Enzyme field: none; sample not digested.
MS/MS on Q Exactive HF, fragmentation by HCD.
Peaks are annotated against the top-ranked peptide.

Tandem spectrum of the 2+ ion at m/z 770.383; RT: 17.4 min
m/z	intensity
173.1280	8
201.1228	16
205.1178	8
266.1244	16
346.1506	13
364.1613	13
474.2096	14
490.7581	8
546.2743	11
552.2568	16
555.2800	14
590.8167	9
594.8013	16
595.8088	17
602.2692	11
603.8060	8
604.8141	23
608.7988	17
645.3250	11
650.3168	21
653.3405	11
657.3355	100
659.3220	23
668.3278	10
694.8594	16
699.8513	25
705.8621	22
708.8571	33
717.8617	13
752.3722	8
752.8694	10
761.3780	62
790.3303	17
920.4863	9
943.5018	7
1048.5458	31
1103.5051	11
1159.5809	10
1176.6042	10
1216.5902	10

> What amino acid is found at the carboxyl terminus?
Serine, i.e. S.

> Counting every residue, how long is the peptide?
Residue count: 15.

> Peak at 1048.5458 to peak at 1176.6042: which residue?
Subtraction gives 128.0584, which matches the residue mass of glutamine (Q) (128.0586).

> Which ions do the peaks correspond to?
- y2 +VS, 205.1178
- y9, 920.4863
- y11 +GA, 1048.5458
- y12 +Q, 1176.6042
- y13^2 +H, 657.3355
- y14^2 +P, 705.8621
- b3 +EPH, 364.1613
- b13^2, 668.3278
- b14^2 +V, 717.8617
- y12-NH3, 1159.5809
- b3-H2O, 346.1506
- b4-H2O, 474.2096
- b6-H2O, 602.2692
- b8-H2O, 790.3303
- b11-H2O, 1103.5051
- b11-H2O^2, 552.2568
- b12-H2O, 1216.5902
- b12-H2O^2, 608.7988
- b13-H2O^2, 659.3220
- b14-H2O^2, 708.8571
- precursor-H2O^2, 761.3780
- int. TV-CO, 173.1280
- int. TV, 201.1228
- int. HQ, 266.1244

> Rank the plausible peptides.
EPHQGAGMKGQITVS
Confidence in the match: 0.99